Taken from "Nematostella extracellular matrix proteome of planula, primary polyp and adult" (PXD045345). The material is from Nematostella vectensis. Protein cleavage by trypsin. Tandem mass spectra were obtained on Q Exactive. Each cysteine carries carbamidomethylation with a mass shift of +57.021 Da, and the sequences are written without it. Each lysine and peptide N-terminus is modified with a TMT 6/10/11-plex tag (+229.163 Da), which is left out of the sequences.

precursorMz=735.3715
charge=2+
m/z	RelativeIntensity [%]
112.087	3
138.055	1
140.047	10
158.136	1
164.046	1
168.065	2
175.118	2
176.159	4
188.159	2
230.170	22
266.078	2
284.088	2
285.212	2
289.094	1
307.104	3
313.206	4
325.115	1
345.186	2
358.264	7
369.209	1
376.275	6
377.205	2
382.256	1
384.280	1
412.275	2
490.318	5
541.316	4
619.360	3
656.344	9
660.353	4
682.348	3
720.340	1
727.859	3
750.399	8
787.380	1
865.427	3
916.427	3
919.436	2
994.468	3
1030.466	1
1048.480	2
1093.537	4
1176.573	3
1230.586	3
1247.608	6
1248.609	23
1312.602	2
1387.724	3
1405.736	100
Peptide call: M[+15.9949]VEDMENK
Certainty: 90%
Modified residues: oxidation on M1
Elemental formula: C55[13C]8H106N12[15N]2O21S2
Precursor error: -1.6 ppm
Explained intensity: 30%
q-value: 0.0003
Species: Nematostella vectensis
Residues whose order the peaks leave open: none
Fragment matches: whole tag at 230.170, y1-H2O at 358.264, y1 at 376.275, b1 at 377.205, b2-CH4SO at 412.275, y2 at 490.318, b3-CH4SO at 541.316, y3 at 619.360, b4-CH4SO at 656.344, b4 at 720.340, y4 at 750.399, b5-CH4SO at 787.380, y5 at 865.427, b6-CH4SO at 916.427, y6 at 994.468, b7-CH4SO at 1030.466, y7 at 1093.537